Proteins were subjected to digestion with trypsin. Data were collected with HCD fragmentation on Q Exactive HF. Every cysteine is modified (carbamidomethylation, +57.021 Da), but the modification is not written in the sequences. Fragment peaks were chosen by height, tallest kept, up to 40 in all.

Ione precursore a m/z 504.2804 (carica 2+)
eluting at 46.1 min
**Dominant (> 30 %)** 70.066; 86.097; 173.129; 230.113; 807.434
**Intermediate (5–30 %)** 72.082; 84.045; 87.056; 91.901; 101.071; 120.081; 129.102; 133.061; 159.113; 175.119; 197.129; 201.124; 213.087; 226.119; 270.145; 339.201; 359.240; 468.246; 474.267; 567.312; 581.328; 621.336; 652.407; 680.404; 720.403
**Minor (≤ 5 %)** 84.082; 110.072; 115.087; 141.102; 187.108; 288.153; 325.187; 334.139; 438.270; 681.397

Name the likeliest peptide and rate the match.
1. SLSVFDALR (0.99)

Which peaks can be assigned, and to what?
72.082 → immonium V
86.097 → immonium L/I
120.081 → immonium F
159.113 → int. SV-CO
173.129 → a2
175.119 → y1
187.108 → int. SV
201.124 → b2
270.145 → b3-H2O
288.153 → b3
334.139 → int. FDA
359.240 → y3
474.267 → y4
621.336 → y5
720.403 → y6
807.434 → y7

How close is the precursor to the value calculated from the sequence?
The theoretical value, m/z 504.2796, yields a relative error of +1.5 ppm.

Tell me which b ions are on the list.
b2 and b3.

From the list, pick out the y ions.
y1, y3, y4, y5, y6 and y7.

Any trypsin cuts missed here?
There are none.